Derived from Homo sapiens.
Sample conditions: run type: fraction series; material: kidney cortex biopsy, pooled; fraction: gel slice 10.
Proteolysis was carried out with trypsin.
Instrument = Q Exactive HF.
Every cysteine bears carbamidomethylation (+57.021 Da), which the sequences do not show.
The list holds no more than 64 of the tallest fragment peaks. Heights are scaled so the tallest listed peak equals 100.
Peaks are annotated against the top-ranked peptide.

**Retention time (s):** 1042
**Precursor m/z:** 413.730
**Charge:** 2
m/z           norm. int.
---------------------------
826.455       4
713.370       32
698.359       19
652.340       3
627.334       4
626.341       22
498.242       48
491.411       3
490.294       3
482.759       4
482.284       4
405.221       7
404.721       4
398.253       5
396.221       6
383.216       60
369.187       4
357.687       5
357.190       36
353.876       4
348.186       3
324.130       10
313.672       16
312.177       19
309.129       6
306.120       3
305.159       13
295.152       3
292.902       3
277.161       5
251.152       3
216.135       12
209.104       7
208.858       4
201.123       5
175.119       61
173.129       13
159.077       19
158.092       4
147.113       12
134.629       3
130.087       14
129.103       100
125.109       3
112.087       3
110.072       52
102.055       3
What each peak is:
y1+	175.12
y2+	312.18
y3+	383.22
y4+	498.24
y5+	626.34
y5++	313.67
y6+	713.37
y6++	357.19
b2+	201.12
b6+	652.34
y1-NH3+	158.09
y2-NH3+	295.15
y5-NH3++	305.16
y6-H2O++	348.19
a2+	173.13
prec-H2O++	404.72
prec-NH3++	405.22
prec+	826.46
internal AH	209.10
internal SK	216.14
internal DAH	324.13
Imm-H	110.07
Imm-R-NH3	112.09
Putative peptide: LSKDAHR (confidence 99%)
Modifications: none
Formula: C34H59N13O11
Monoisotopic mass: 825.4457 Da
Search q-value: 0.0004
Source protein: NADPH--cytochrome P450 reductase (POR, P16435)
Position in protein: 98-104
Neutral mass: 825.445 Da